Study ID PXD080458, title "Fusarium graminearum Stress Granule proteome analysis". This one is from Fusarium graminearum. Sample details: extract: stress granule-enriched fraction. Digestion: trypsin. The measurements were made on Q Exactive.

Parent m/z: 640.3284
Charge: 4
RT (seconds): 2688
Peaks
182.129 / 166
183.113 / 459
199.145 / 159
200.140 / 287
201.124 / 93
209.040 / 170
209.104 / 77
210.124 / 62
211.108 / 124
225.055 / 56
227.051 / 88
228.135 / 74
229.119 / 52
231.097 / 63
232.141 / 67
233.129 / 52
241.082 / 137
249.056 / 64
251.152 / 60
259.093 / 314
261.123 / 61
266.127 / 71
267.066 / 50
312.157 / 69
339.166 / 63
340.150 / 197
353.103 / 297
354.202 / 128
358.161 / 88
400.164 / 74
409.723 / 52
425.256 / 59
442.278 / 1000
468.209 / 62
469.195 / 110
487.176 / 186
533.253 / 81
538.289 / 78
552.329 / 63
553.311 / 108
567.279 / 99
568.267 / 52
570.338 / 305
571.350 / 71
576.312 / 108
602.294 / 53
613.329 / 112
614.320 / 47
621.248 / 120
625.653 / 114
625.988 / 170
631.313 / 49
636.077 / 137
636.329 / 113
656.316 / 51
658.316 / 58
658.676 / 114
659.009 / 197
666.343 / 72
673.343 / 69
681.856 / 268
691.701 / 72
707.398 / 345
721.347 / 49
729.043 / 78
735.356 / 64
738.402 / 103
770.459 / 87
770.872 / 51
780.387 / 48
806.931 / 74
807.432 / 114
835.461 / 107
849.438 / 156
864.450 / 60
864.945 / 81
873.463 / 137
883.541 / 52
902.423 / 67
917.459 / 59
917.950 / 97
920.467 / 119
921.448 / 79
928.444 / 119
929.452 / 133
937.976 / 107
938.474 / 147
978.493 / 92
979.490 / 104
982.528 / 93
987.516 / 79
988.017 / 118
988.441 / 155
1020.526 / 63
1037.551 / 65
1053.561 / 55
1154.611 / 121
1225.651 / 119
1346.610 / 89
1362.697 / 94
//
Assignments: 442.28: y4, 707.40: y6, 259.09: internal EE, 570.34: y5, 200.14: a2, 681.86: y12++, 340.15: b3-NH3, 659.01: y17+++ isotope, 625.99: y16+++ isotope, 199.15: internal VV, 938.47: y16++ isotope, 636.08: prec-NH3++++, 241.08: internal EE-H2O, 929.45: b8-H2O isotope, 354.20: y6++, 211.11: b2-NH3, 1154.61: y10, 928.44: b8-H2O, 1225.65: y11, 988.02: y17++ isotope, 658.68: y17+++, 625.65: y16+++, 807.43: y14++ isotope, 636.33: prec-NH3++++ isotope, 613.33: y11++, 469.20: b4-NH3, 553.31: y5-NH3, 835.46: y7, 937.98: y16++, 738.40: y13++, 567.28: b5-H2O, 917.95: b16-NH3++, 1362.70: y12, 201.12: internal VE-CO, 982.53: y8, 358.16: internal VEE, 533.25: b9-H2O++, 864.95: y15++ isotope, 987.52: y17++, 538.29: y14+++, 209.10: internal HA, 228.14: b2, 400.16: internal FDH, 806.93: y14++, 666.34: b6-H2O, 691.70: y18+++, 266.13: internal QH, 673.34: y12-NH3++, 232.14: y2, 339.17: b3-H2O, 231.10: internal EE-CO, 210.12: b2-H2O, 468.21: b4-H2O, 864.45: y15++, 251.15: internal HL, 425.26: y4-NH3, 917.46: b16-H2O++, 1053.56: y9, 409.72: y7-NH3++, 568.27: b5-NH3, 229.12: internal VE, 780.39: b14-NH3++
Hits: {"QVEEVVFDHLHATAFQHQPLGR": "99%"}
Calculated monoisotopic mass: 2557.2826 Da
Explained intensity: 67%
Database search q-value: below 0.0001
Organism: Gibberella zeae